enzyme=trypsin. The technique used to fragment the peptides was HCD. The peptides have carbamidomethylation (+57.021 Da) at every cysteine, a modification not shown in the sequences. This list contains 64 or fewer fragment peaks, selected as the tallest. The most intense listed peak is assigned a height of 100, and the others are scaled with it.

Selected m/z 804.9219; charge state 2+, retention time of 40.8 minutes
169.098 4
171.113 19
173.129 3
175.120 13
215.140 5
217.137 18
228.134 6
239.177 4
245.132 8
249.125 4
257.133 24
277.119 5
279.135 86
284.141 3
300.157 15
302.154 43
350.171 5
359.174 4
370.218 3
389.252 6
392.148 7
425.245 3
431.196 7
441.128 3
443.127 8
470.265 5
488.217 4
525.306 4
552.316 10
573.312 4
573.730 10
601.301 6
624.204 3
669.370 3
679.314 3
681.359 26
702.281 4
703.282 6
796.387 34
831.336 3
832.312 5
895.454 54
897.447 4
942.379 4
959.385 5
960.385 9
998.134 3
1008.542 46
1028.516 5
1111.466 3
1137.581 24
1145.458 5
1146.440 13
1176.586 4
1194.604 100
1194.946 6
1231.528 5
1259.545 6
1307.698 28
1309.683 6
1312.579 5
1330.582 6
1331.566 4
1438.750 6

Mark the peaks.
- y1 +R, 175.120
- y3 +TI, 389.252
- y4 +Y, 552.316
- y5 +E, 681.359
- y6 +D, 796.387
- y7 +V, 895.454
- y8 +I, 1008.542
- y9 +E, 1137.581
- y10 +G, 1194.604
- y11 +L, 1307.698
- b2 +GL, 171.113
- b3 +M, 302.154
- b6 +LGE, 601.301
- y10-H2O, 1176.586
- b3-H2O, 284.141
- a6, 573.312
- internal-TI, 215.140
- internal-LM-CO, 217.137
- internal-LM, 245.132
- internal-LGE, 300.157
- internal-MLGE, 431.196

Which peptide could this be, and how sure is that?
GLMLGEIVDEYTIR (confident)

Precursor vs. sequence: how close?
With a calculated m/z of 804.9187, the error comes to +3.9 ppm.

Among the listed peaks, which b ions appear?
b2, b3 and b6.

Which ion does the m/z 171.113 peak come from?
The peak at m/z 171.113 is the ion b2, which here means the first 2 residues (GL), charge 1+.

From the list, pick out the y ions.
y1, y3, y4, y5, y6, y7, y8, y9, y10 and y11.